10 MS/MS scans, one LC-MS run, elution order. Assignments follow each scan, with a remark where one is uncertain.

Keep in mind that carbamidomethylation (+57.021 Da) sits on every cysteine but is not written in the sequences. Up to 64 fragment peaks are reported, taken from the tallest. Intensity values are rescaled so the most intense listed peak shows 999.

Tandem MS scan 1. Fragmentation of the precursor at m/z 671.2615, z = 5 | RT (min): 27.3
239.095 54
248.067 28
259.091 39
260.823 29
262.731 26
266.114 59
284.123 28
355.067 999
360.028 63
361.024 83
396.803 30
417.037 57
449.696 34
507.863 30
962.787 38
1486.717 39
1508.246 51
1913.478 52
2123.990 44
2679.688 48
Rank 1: unidentified

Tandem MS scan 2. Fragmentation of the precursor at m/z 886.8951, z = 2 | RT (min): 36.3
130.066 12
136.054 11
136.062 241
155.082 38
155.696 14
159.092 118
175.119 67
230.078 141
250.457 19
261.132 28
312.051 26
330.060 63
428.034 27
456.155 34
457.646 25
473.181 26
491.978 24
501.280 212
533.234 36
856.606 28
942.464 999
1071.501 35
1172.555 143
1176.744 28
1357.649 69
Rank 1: not identified

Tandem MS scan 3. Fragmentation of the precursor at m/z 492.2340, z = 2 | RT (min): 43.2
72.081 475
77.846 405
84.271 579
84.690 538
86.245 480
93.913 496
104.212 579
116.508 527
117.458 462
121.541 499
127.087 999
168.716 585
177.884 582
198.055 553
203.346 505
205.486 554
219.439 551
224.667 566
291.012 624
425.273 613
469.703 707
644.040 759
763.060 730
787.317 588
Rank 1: no confident match

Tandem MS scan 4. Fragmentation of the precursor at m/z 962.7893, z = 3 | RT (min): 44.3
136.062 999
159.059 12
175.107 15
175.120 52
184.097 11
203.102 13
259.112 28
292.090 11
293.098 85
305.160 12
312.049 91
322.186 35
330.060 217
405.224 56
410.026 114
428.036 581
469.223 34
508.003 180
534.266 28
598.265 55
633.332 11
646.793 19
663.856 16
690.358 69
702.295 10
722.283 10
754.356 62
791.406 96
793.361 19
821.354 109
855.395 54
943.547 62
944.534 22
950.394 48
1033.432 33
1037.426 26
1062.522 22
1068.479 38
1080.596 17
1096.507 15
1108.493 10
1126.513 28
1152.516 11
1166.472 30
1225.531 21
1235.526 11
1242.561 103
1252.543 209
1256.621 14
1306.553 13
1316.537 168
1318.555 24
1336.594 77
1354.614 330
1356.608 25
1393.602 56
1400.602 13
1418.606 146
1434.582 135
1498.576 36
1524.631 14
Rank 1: EPIPVRPTAHYTMGGIETDQQCETR
Conf.: good, 90%
Fragment matches:
136.062 999 ?
159.059 12 ?
175.107 15 ?
175.120 52 y1
184.097 11 ?
203.102 13 ?
259.112 28 ?
292.090 11 ?
293.098 85 ?
305.160 12 ?
312.049 91 ?
322.186 35 ?
330.060 217 ?
405.224 56 ?
410.026 114 ?
428.036 581 ?
469.223 34 ?
508.003 180 ?
534.266 28 ?
598.265 55 ?
633.332 11 ?
646.793 19 ?
663.856 16 ?
690.358 69 ?
702.295 10 ?
722.283 10 ?
754.356 62 ?
791.406 96 ?
793.361 19 ?
821.354 109 y6
855.395 54 ?
943.547 62 b9-H2O
944.534 22 b9-NH3
950.394 48 ?
1033.432 33 ?
1037.426 26 y8
1062.522 22 ?
1068.479 38 ?
1080.596 17 b10-H2O
1096.507 15 ?
1108.493 10 ?
1126.513 28 ?
1152.516 11 ?
1166.472 30 y9
1225.531 21 ?
1235.526 11 ?
1242.561 103 ?
1252.543 209 ?
1256.621 14 ?
1306.553 13 ?
1316.537 168 ?
1318.555 24 y11-H2O
1336.594 77 y11
1354.614 330 ?
1356.608 25 b24++
1393.602 56 y12
1400.602 13 ?
1418.606 146 ?
1434.582 135 ?
1498.576 36 ?
1524.631 14 y13

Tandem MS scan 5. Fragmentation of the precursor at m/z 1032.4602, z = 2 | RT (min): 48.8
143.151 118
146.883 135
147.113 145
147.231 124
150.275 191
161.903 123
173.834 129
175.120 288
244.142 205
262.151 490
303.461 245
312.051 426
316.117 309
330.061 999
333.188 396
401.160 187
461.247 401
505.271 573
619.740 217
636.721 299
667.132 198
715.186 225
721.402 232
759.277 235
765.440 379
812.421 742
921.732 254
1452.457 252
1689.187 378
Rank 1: unidentified

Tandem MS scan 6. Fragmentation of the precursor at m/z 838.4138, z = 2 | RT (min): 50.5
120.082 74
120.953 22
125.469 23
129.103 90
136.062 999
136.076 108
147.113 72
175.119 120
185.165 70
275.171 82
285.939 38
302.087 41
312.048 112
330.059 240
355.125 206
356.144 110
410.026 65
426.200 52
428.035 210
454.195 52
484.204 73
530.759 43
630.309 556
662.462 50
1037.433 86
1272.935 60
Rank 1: no confident match

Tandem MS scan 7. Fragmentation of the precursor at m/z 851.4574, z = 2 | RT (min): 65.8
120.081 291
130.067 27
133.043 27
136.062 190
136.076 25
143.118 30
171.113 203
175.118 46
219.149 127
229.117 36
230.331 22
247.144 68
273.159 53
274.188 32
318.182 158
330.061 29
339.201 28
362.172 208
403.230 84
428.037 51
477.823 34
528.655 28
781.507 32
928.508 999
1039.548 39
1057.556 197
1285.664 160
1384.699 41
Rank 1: DLAVKLCGAGRASVER
Conf.: tentative, 40%
Fragment matches:
120.081 291 ?
130.067 27 ?
133.043 27 C(cam) immonium
136.062 190 ?
136.076 25 ?
143.118 30 int(AV-CO)
171.113 203 int(AV)
175.118 46 y1
219.149 127 ?
229.117 36 b2
230.331 22 ?
247.144 68 ?
273.159 53 ?
274.188 32 ?
318.182 158 ?
330.061 29 ?
339.201 28 ?
362.172 208 ?
403.230 84 y3
428.037 51 ?
477.823 34 ?
528.655 28 ?
781.507 32 ?
928.508 999 b9
1039.548 39 ?
1057.556 197 ?
1285.664 160 y12-H2O
1384.699 41 ?

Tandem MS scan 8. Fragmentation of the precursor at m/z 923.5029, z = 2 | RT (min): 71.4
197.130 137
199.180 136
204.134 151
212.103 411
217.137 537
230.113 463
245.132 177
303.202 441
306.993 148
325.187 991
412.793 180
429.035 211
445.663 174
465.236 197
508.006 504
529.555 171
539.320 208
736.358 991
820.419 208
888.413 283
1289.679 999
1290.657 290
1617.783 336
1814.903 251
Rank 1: GATLLTPNLSEFEAVVGK
Conf.: tentative, 60%
Fragment matches:
197.130 137 ?
199.180 136 ?
204.134 151 y2
212.103 411 b3-H2O
217.137 537 ?
230.113 463 b3
245.132 177 ?
303.202 441 y3
306.993 148 ?
325.187 991 b4-H2O
412.793 180 ?
429.035 211 ?
445.663 174 ?
465.236 197 ?
508.006 504 ?
529.555 171 ?
539.320 208 b6-H2O
736.358 991 ?
820.419 208 ?
888.413 283 ?
1289.679 999 y12
1290.657 290 ?
1617.783 336 ?
1814.903 251 ?

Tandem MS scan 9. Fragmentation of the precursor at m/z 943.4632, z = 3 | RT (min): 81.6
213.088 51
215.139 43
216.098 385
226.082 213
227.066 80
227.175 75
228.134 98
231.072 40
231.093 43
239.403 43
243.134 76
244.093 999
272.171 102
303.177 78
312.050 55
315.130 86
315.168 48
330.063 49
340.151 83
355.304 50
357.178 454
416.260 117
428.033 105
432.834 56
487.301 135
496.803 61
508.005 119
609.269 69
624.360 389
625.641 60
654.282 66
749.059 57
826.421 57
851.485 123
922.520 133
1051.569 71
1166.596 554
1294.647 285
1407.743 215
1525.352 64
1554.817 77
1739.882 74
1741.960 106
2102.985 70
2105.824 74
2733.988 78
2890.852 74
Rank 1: unassigned

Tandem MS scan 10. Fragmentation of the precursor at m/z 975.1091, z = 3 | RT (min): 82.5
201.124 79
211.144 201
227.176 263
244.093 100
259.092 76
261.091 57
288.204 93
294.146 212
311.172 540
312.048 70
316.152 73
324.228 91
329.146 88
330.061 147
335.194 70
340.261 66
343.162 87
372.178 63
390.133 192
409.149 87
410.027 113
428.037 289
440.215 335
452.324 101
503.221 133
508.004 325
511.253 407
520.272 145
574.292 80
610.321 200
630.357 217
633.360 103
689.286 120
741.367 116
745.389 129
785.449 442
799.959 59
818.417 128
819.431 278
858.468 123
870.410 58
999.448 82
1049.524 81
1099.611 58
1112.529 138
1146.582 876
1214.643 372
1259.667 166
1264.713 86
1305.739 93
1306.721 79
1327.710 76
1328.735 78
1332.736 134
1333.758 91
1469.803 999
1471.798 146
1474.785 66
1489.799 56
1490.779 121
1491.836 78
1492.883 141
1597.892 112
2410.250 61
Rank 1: no peptide assigned

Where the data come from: Runs appear to be phosphoproteomic analyses (HAMMOC phosphopeptide enrichment) of Klebsiella pneumoniae and a magA-related sample. Phosphopeptide enrichment by HAMMOC; proteomics LC-MS/MS processed with MaxQuant. Proteins were proteolysed with trypsin.